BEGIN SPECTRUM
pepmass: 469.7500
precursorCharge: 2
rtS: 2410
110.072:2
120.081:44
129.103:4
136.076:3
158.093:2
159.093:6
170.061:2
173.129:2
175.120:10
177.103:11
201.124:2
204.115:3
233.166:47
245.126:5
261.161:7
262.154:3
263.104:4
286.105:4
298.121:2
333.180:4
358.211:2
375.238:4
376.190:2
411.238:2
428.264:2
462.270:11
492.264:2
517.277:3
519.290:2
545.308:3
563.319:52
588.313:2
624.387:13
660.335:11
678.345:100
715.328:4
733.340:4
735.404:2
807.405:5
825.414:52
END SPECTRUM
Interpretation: IFDTSLSR (0.99)
Bond coverage: 7 of 7
Measured neutral mass: 937.485 Da
Residues whose order the peaks leave open: none
Peak assignments: 175.120 (y1), 262.154 (y2), 375.238 (y3), 462.270 (y4), 563.319 (y5), 678.345 (y6), 825.414 (y7), 261.161 (b2), 376.190 (b3), 158.093 (y1-17), 245.126 (y2-17), 358.211 (y3-17), 545.308 (y5-18), 660.335 (y6-18), 807.405 (y7-18), 233.166 (a2), 173.129 (internal SL-28), 201.124 (internal SL), 263.104 (internal FD), 120.081 (immonium F)

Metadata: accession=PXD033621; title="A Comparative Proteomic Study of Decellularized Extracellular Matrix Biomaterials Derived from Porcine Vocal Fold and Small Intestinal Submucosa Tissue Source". The sample was taken from Sus scrofa. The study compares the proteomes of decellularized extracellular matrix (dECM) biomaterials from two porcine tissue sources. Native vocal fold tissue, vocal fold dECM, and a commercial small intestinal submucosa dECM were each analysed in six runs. Sample details: material: vocal fold; treatment: decellularized. Enzymatic digestion was performed using trypsin. Acquisition instrument: Orbitrap Fusion.